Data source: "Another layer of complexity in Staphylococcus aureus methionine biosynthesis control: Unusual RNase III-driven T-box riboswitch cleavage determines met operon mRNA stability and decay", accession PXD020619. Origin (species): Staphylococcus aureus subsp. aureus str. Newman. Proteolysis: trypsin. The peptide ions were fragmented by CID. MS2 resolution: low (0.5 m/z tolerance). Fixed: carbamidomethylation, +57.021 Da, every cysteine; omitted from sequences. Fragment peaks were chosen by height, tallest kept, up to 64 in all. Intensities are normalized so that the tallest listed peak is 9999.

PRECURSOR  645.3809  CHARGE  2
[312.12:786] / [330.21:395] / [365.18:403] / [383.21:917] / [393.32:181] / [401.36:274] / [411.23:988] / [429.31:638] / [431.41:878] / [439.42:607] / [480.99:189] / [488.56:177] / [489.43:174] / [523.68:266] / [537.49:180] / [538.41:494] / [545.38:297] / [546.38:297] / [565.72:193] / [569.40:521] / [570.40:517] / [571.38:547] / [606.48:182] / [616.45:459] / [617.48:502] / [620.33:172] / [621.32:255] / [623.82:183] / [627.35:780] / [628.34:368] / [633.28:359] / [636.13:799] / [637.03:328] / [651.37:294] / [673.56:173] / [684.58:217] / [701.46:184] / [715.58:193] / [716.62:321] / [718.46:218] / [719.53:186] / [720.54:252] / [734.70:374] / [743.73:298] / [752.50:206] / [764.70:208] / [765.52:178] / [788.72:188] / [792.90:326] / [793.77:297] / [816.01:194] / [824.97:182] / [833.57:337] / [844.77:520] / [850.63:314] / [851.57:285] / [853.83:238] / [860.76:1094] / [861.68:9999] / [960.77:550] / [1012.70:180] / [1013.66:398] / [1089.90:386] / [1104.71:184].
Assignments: {"y4": 439.42, "y5 +V": 538.41, "y7 +II": 764.70, "y7(2+)": 383.21, "y8 +P": 861.68, "y8(2+)": 431.41, "y9 +V": 960.77, "y10 +E": 1089.90, "b3 +EAE": 330.21, "b4 +V": 429.31, "b7 +PII": 752.50, "b8 +V": 851.57, "b4-H2O": 411.23, "b8-H2O": 833.57, "a4": 401.36}
Interpretation: EAEVPIIVAVNK(+8.01), 0.99
PTMs: a heavy SILAC label on K12
Elemental formula: C52[13C]6H100N12[15N]2O18
Precursor mass error: -0.7 ppm
Matched intensity: 52%
Bonds covered: 6 of 11
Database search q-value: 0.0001
Neutral mass: 1288.747 Da